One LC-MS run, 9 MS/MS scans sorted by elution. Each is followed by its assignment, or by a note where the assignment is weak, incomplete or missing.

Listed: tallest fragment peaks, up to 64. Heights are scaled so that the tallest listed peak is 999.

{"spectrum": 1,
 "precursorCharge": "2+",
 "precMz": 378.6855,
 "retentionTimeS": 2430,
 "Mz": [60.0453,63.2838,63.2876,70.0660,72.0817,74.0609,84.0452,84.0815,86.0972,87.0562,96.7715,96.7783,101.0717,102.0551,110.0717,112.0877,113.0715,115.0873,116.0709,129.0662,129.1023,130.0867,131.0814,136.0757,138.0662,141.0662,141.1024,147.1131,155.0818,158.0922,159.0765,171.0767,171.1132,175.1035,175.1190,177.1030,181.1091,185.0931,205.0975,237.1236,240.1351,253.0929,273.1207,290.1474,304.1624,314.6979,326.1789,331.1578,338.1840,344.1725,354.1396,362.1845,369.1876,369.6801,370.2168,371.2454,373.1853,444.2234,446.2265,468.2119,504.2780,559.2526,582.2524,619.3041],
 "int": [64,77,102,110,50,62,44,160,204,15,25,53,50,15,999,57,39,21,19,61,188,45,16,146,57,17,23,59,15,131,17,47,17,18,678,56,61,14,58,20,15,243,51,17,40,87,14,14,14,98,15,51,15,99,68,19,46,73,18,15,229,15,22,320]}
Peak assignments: immonium P (70.07), a1 (74.06), immonium N (87.06), immonium R-NH3 (112.09), a2 (131.08), b2-H2O (141.07), y1-NH3 (158.09), b2 (159.08), y1 (175.12), b3 (273.12), y2 (290.15), y3-H2O (369.19), precursor-H2O^2 (369.68), b6 (582.25)
Possible identities:
1) TGNPPDR (prob. 80%)

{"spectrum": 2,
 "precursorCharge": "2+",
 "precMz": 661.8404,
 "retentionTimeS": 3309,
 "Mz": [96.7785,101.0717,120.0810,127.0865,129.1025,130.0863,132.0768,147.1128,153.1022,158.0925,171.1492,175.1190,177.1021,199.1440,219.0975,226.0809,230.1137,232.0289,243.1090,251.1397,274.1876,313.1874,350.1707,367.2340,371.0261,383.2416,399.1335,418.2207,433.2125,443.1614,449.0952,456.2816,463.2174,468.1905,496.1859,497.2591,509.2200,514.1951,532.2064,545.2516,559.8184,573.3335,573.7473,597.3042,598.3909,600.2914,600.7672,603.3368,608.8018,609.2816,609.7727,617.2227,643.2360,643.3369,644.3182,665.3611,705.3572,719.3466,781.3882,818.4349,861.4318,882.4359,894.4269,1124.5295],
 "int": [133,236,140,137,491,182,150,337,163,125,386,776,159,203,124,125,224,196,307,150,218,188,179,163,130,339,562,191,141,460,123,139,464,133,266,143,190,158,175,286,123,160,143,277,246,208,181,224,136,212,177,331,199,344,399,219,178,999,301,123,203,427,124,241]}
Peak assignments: immonium Q (101.07), y1-NH3 (158.09), a2 (171.15), y1 (175.12), b2 (199.14), b3 (313.19), y8-NH3^2 (433.21), y7 (781.39), y8-CH4SO (818.43), y8 (882.44), y10 (1124.53)
Possible identities:
1) VVNQTSM(ox)SATIR (prob. 70%)

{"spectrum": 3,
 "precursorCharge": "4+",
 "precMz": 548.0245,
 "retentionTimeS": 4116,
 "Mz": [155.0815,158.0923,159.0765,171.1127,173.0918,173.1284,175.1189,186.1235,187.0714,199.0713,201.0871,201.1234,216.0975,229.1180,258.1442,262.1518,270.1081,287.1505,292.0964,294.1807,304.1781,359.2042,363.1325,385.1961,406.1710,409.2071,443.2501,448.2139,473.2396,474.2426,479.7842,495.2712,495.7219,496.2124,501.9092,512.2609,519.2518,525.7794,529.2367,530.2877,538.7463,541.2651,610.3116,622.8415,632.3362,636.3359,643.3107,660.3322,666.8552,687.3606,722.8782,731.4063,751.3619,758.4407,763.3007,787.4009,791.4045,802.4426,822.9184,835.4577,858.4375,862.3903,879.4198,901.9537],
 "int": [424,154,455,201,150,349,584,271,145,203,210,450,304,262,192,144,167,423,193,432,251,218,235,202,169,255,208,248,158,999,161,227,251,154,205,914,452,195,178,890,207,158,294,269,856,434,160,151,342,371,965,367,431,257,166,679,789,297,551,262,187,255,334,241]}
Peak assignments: y1-NH3 (158.09), b2 (159.08), y1 (175.12), b3 (258.14), y2 (262.15), y3 (359.20), y11^2 (622.84), b19^3 (643.31), y12^2 (687.36), y13^2 (722.88), y14^2 (787.40), y15^2 (822.92), y16^2 (858.44), y17^2 (901.95)
Possible identities:
1) SAVESAAEAETRPSTSAK(cam)PSR (prob. 60%)

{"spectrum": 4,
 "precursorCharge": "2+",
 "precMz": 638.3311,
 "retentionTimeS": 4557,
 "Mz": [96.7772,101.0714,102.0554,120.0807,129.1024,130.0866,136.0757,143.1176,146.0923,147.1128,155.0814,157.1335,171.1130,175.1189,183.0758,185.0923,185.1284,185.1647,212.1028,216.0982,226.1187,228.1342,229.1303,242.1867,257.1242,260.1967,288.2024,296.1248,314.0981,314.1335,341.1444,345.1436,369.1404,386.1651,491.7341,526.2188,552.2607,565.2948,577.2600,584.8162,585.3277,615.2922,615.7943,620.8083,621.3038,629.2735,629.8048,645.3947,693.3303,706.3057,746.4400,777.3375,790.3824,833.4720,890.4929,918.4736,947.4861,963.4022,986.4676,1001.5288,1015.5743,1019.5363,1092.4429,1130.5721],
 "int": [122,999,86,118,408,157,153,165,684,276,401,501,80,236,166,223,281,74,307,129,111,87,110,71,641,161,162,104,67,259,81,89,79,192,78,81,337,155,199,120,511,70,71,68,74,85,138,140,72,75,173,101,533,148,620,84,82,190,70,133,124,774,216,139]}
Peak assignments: a1 (101.07), immonium E (102.06), y1-H2O (129.10), y1-NH3 (130.09), y1 (147.11), a2 (229.13), y2-H2O (242.19), b2 (257.12), y2 (260.20), b3-NH3 (369.14), b3 (386.17), y11-H2O^2 (565.29), y6 (645.39), y7 (746.44), y8 (833.47), y9 (890.49), y10-H2O (1001.53), y10 (1019.54), y11-NH3 (1130.57)
Possible identities:
1) (cam)-AQEGSTGTNLLK (prob. 70%)

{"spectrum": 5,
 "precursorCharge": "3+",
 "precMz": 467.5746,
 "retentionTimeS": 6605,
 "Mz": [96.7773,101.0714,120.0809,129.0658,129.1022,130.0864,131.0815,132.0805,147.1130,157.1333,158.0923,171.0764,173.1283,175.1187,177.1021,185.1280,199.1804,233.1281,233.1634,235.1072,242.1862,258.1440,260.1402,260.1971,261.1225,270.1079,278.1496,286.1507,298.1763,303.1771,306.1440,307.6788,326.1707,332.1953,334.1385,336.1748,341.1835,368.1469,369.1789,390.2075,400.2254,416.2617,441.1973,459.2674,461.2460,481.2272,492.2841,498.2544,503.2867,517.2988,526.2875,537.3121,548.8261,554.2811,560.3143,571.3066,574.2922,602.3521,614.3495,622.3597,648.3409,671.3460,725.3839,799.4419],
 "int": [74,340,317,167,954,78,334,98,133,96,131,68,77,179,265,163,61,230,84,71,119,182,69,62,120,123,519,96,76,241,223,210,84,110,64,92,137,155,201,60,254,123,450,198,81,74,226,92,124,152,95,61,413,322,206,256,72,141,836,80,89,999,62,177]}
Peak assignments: nothing assigned
Possible identities: unassigned

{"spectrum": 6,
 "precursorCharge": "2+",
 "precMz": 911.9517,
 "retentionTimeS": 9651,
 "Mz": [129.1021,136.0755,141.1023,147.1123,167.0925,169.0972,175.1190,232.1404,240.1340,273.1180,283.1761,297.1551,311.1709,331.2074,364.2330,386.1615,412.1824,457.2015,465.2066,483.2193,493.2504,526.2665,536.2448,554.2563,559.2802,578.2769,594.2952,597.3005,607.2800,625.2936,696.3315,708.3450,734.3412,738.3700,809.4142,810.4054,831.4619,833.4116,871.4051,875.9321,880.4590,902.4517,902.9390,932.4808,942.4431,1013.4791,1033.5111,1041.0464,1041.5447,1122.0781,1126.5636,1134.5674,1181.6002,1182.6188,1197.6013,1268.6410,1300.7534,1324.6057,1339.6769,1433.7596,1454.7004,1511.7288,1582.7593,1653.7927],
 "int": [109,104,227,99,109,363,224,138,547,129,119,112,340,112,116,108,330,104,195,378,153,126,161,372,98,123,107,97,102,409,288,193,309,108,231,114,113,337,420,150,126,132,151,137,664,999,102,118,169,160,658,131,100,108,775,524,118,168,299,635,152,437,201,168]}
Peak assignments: nothing assigned
Possible identities: no reliable match

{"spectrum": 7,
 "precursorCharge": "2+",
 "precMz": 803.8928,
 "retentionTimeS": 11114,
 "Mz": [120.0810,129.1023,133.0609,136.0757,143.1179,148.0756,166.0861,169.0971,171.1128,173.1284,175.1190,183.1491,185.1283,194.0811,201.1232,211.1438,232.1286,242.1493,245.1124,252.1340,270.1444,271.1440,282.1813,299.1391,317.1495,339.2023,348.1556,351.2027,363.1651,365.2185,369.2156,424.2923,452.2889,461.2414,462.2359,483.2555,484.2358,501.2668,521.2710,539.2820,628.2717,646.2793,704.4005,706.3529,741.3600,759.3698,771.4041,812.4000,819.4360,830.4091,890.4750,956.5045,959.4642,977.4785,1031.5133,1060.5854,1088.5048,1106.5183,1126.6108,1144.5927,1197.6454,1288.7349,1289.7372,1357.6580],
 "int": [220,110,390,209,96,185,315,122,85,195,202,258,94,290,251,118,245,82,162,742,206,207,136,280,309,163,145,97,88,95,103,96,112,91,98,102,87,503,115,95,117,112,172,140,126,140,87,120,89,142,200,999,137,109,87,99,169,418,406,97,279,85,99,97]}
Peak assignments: immonium F (120.08), y1 (133.06), a2 (143.12), b2 (171.11), y2 (232.13), int PAT-H2O (252.13), int PAT (270.14), int AFE (348.16), int PATV (369.22), int LAFE (461.24), y5-H2O (483.26), y5-NH3 (484.24), y5 (501.27), b7-H2O (628.27), b8-H2O (741.36), b8 (759.37), b9-H2O (812.40), b9 (830.41), b10-H2O (959.46), b10 (977.48), b11-H2O (1088.50), b11 (1106.52)
Possible identities:
1) LGTDAGMLAFEPATVN (prob. 99%)
Modifications: none
Formula: C70H111N17O24S

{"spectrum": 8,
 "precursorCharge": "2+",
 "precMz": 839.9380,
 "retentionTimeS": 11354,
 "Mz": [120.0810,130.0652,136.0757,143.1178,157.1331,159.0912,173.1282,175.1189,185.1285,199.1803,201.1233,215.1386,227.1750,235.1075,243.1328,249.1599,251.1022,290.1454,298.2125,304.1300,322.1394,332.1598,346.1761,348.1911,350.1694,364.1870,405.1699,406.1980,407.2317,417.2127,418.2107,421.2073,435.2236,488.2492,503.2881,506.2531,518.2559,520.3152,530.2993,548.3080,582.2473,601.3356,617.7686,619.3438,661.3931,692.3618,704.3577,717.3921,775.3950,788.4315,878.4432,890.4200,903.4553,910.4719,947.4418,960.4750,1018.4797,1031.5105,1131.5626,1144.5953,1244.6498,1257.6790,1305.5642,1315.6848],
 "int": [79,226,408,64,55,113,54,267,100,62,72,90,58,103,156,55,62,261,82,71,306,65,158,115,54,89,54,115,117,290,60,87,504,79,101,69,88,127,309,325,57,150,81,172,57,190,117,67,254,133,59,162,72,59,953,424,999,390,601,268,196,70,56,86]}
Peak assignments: immonium Y (136.08), int AL-CO (157.13), a2 (173.13), y1 (175.12), int AL (185.13), int LL-CO (199.18), b2 (201.12), int LL (227.18), int YA (235.11), int SY (251.10), y2 (290.15), int ALL (298.21), int SYA-H2O (304.13), int SYA (322.14), b3-H2O (346.18), int YAL (348.19), b3 (364.19), y3 (405.17), a4 (407.23), b4-H2O (417.21), b4 (435.22), y4 (518.26), a5 (520.32), b5-H2O (530.30), b5 (548.31), b6 (661.39), y6 (704.36), y7 (775.40), y8 (890.42), y9 (947.44), y10 (1018.48), y11 (1131.56), y12 (1244.65), y13 (1315.68)
Possible identities:
1) ISYALLAGDASVLDDR (prob. 99%)
Modifications: none
Formula: C73H119N19O26

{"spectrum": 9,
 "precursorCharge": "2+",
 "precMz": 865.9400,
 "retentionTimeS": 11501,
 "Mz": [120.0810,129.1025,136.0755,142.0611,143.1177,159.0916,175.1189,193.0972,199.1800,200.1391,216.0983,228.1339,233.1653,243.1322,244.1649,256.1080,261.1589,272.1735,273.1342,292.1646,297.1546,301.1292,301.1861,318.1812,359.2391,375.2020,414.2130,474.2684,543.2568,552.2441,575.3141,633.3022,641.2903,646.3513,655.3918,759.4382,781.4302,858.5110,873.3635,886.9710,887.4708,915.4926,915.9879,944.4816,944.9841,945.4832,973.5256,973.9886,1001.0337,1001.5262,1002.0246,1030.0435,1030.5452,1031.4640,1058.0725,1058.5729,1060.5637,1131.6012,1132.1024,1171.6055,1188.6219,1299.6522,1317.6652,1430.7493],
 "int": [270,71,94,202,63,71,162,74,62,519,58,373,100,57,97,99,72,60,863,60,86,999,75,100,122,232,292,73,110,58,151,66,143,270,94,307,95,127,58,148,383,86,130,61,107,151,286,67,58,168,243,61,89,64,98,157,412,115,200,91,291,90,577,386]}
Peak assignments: immonium W (159.09), y1 (175.12), int QS (216.10), int IE (243.13), a2 (273.13), b2 (301.13), y3 (359.24), b3 (414.21), y4 (474.27), b4 (543.26), y5 (575.31), y6 (646.35), y7 (759.44), y8 (858.51), y9 (973.53), y10 (1060.56), y11-NH3 (1171.61), y11 (1188.62), y12-H2O (1299.65), y12 (1317.67), y13 (1430.75)
Possible identities:
1) (cam)-GWIEQSDVLATDLAR (prob. 70%)

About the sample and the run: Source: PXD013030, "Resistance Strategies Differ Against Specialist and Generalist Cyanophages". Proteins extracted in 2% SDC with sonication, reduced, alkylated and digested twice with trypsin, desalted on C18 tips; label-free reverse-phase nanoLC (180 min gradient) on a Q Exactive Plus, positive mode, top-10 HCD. The sample: organism: Synechococcus; treatment: cyanophage infection. Protein digestion was performed with trypsin. Tandem mass spectra were obtained by HCD.